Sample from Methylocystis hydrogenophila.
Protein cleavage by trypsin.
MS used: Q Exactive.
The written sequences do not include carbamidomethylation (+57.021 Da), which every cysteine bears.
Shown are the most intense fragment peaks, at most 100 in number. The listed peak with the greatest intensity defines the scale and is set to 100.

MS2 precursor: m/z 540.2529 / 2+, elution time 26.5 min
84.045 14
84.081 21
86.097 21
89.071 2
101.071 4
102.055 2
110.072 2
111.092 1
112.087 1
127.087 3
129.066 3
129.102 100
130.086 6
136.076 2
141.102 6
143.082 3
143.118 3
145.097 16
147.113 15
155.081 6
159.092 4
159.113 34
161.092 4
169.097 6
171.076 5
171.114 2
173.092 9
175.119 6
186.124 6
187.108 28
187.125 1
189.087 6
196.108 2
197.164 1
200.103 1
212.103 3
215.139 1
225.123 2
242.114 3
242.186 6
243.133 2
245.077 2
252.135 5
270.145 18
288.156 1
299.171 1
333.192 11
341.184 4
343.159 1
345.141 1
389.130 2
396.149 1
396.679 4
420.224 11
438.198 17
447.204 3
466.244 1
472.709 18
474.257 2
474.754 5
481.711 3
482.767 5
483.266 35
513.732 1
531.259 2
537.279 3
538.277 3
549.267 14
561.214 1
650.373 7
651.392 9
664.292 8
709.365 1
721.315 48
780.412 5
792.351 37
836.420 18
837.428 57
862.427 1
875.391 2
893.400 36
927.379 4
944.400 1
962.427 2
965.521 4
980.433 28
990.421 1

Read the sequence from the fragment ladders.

The precursor at m/z 540.2529 with charge 2+ has a neutral mass of 1078.491 Da.

y ladder (C-terminus first), start = water + proton (19.018):
y1 147.113: +128.095 = K
y2 333.192: +186.079 = W
y3 420.224: +87.032 = S
y4 549.267: +129.043 = E
y5 664.292: +115.025 = D
y6 721.315: +57.023 = G
y7 792.351: +71.036 = A
y8 893.400: +101.049 = T
y9 980.433: +87.033 = S
Delta mass, final y ion to intact peptide (MH+): 99.07 = V

Starting from a proton (1.007), the b series reads from the N-terminus:
b2 187.108: +186.101 = a mass that would fit S + V
b3 288.156: +101.048 = T

The match is the peptide VSTAGDESWK. Its calculated mass is 1078.493 Da.

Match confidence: very high
Peak labels: E-H2O immonium (84.045) | K-NH3 immonium (84.081) | internal AG-CO (101.071) | E immonium (102.055) | internal AG (129.066) | y1-H2O (129.102) | y1-NH3 (130.086) | internal TA-CO (145.097) | y1 (147.113) | internal TA-H2O (155.081) | W immonium (159.092) | a2 (159.113) | internal ST-CO (161.092) | b2-H2O (169.097) | internal ST-H2O (171.076) | internal TA (173.092) | b2 (187.108) | internal ST (189.087) | internal DE (245.077) | b3-H2O (270.145) | b3 (288.156) | y2 (333.192) | b4-H2O (341.184) | internal TAGD (345.141) | internal GDES (389.130) | y7++ (396.679) | y3 (420.224) | y8-H2O++ (438.198) | y8++ (447.204) | y9-H2O++ (481.711) | y4-H2O (531.259) | y4 (549.267) | y5 (664.292) | y6 (721.315) | y7 (792.351) | y8-H2O (875.391) | y8 (893.400) | y9-H2O (962.427) | y9 (980.433)